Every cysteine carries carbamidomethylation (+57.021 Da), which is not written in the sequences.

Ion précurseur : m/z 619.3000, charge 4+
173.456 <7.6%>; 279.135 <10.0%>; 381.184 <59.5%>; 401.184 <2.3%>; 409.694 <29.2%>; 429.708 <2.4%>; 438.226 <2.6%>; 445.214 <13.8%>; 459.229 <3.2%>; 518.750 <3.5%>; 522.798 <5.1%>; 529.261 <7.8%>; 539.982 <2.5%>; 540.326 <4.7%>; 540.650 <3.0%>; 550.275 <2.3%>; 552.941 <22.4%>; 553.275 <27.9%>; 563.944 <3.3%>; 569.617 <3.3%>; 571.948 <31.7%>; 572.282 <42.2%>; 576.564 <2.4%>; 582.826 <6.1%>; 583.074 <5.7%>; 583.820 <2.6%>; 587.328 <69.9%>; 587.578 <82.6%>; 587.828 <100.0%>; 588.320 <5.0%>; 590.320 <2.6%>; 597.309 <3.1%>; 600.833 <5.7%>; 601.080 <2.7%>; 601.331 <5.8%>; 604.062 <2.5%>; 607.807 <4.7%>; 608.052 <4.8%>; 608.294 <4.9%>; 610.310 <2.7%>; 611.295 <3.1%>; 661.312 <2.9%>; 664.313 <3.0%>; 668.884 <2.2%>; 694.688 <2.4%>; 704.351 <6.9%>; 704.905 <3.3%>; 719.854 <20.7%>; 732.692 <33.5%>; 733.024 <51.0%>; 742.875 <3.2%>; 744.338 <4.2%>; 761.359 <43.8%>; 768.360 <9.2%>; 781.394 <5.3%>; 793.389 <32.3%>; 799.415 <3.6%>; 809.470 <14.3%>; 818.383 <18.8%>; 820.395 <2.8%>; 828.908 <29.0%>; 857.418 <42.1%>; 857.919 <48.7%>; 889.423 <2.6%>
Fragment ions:
279.135  y2
664.313  y5
761.359  y6
381.184  y6(2+)
818.383  y7
409.694  y7(2+)
889.423  y8
445.214  y8(2+)
518.750  y9(2+)
569.617  y15(3+)
768.360  b7
719.854  b13(2+)
793.389  b14(2+)
529.261  b14(3+)
828.908  b15(2+)
552.941  b15(3+)
857.418  b16(2+)
571.948  b16(3+)
732.692  b20(3+)
744.338  y6-17
401.184  y7-17(2+)
553.275  b15(3+) 13C
572.282  b16(3+) 13C
733.024  b20(3+) 13C
857.919  b16(2+) 13C
Proposed sequence: HLSDSLDPPHEPLFAGPDRNPY [0.90]
Molecular formula: C111H160N30O35
Calculated mass: 2473.1662 Da
Share of listed intensity explained: 60%
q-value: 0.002
Protein: Disks large-associated protein 4 (Dlgap4, B1AZP2)
Location: 11-32
Protein's organism: Mus musculus
Cleavage: one end was not made by the enzyme
Residues the ladder does not order: H1-D7, P8-L13, D18-N20, P21-Y22

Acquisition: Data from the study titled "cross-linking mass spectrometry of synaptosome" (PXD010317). Sample source (organism): Mus musculus. Cross-linking mass spectrometry with the MS-cleavable cross-linker DSSO was used to map protein-protein interactions and complex architecture in synaptosome and microsome fractions from mouse hippocampus and cerebellum. Each preparation was fractionated by strong cation exchange and the later, higher-charged fractions were analysed by LC-MS. Experimental condition: run type: fraction series; strain: C57BL/6; material: cerebellum; extract: synaptosome fraction; treatment: DSSO cross-linking; fraction: SCX fraction 19. The protein sample was treated with trypsin for digestion. The instrument in this experiment was LTQ Orbitrap Elite; ions were fragmented by CID.